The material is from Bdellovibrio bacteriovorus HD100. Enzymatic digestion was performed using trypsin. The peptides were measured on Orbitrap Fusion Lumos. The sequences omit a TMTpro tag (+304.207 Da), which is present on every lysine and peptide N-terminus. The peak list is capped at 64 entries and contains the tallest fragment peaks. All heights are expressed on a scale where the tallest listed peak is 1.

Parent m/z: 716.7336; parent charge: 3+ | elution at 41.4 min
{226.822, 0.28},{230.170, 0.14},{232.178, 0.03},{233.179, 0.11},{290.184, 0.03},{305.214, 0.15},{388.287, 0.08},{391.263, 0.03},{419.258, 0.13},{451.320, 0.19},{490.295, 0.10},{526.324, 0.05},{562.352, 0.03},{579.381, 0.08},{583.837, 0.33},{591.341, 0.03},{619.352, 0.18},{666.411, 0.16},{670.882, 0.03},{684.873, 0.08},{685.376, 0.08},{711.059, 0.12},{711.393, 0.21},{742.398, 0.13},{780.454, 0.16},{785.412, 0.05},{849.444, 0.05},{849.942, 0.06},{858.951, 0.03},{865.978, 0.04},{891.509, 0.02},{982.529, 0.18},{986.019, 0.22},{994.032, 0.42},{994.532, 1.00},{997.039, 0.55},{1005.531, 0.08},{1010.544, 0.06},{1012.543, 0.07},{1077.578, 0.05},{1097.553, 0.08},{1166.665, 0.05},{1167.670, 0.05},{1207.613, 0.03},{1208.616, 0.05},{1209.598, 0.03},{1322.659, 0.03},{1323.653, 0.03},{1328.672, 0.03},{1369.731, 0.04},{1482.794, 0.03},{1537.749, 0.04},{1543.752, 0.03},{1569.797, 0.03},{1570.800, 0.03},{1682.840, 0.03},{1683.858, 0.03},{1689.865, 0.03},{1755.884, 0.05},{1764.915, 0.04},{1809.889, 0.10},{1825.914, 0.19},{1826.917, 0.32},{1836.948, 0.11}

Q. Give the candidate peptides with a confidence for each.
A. NAEKDAMNSQK - confident, 99%

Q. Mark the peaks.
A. 451.32: y1, 579.38: y2, 666.41: y3, 780.45: y4, 982.53: y6, 1097.55: y7, 419.26: b1, 490.30: b2, 526.32: b4^2, 1166.67: b5, 583.84: b5^2, 619.35: b6^2, 684.87: b7^2, 1482.79: b8, 785.41: b9^2, 849.44: b10^2, 562.35: y2-NH3, 391.26: a1, 591.34: a3, 711.06: precursor-NH3^3, 305.21: tag ion, 685.38: b7^2 iso1, 711.39: precursor-NH3^3 iso1, 849.94: b10^2 iso1, 1167.67: b5 iso1

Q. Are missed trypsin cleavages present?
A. The peptide has 1, after K4.

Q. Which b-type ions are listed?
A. b1, b2, b4, b5, b6, b7, b8, b9 and b10.